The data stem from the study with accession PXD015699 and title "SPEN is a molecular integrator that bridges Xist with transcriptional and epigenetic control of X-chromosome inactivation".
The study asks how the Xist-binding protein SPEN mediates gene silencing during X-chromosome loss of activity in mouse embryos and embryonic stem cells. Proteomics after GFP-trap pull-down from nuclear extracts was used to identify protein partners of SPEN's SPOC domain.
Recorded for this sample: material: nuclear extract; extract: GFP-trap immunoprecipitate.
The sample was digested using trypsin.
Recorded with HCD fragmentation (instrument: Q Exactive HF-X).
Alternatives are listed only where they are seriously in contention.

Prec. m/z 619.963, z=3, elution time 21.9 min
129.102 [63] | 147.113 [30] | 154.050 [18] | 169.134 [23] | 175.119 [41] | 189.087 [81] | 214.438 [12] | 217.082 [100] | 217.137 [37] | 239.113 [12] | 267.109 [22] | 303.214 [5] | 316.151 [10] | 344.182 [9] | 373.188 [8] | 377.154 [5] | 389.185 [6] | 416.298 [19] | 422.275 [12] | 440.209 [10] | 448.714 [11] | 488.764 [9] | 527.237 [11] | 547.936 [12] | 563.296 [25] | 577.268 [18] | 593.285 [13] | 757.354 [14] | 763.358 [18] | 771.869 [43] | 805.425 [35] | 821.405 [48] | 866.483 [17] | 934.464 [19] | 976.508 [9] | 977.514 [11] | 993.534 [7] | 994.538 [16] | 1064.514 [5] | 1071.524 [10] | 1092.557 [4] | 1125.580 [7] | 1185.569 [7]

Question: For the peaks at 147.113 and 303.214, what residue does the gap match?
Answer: The spacing of 156.101 matches arginine (R), whose residue mass is 156.101.

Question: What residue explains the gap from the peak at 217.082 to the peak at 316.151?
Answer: Gap: 99.069 | Match: valine (V) | Residue mass: 99.068

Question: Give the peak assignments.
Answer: 147.113 y1; 303.214 y2; 416.298 y3; 805.425 y6; 934.464 y7; 1071.524 y8; 1185.569 y9; 593.285 y9(2+); 771.869 y12(2+); 821.405 y13(2+); 547.936 y13(3+); 217.082 b2; 316.151 b3; 527.237 b9(2+); 129.102 y1-H2O; 763.358 y12-NH3(2+); 189.087 a2; 239.113 internal HE-CO; 267.109 internal HE

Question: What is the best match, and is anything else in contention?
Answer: SEVNDKNHEMEEIRK (0.99)